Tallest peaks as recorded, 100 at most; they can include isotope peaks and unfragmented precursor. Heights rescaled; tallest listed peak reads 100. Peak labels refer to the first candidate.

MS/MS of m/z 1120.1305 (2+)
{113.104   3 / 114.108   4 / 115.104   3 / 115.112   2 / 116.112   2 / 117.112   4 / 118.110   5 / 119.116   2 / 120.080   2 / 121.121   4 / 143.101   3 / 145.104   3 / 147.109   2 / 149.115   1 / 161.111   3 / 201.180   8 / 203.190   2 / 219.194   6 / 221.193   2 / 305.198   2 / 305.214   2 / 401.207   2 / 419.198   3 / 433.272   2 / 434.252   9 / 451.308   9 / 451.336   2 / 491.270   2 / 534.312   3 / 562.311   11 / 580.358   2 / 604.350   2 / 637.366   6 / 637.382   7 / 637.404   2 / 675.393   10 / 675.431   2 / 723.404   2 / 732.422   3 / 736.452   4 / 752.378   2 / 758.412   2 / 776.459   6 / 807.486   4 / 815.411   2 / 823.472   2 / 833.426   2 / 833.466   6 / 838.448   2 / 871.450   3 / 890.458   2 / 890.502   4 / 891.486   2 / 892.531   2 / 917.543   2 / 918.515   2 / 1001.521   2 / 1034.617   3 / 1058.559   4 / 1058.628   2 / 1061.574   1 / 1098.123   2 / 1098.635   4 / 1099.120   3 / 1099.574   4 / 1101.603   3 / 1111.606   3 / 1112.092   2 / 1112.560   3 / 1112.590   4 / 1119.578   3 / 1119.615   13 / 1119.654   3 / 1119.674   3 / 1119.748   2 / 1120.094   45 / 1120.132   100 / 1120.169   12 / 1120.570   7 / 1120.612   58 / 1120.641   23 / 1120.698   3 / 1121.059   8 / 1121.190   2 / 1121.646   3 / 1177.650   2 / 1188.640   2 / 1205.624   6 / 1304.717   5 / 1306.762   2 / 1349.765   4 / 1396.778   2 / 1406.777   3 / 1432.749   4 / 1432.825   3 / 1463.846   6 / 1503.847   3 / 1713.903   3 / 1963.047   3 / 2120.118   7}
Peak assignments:
- y1, 451.308
- y2, 580.358
- y3, 637.382
- y4, 736.452
- y5, 807.486
- y7, 1034.617
- y10, 1349.765
- y11, 1406.777
- y12(2+), 732.422
- b1, 434.252
- b2, 491.270
- b3, 562.311
- b4, 675.393
- b5, 776.459
- b6, 833.466
- b7, 890.502
- b9, 1058.559
- b10, 1205.624
- b11, 1304.717
- b12, 1432.749
- y6-H2O, 917.543
- y6-NH3, 918.515
- y12-H2O(2+), 723.404
- a3, 534.312
- a10, 1177.650
- precursor-NH3(2+), 1111.606
- precursor(2+), 1120.132
- reporter, 113.104
- reporter, 114.108
- reporter, 115.104
- reporter, 115.112
- reporter, 116.112
- reporter, 117.112
- reporter, 118.110
- reporter, 119.116
- reporter, 121.121
Leading candidate: (+304.21)-EGAITGGPAFVQAVGEK(+304.21)
Match probability: 0.99
Formula: C86[13C]14H163N25[15N]2O30
Precursor mass error: -0.2 ppm
Bond coverage: 15 of 16
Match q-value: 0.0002
Precursor neutral mass: 2238.246 Da
Order taken from the database: P8-A9

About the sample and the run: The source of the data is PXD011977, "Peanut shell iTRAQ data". Organism of origin: Arachis hypogaea. Sample conditions: run type: fraction series; material: shell; extract: high-pH reversed-phase peptide fraction; itraq channels: mixed treatment conditions. Peptides were produced with trypsin as the protease. The instrument was TripleTOF 5600.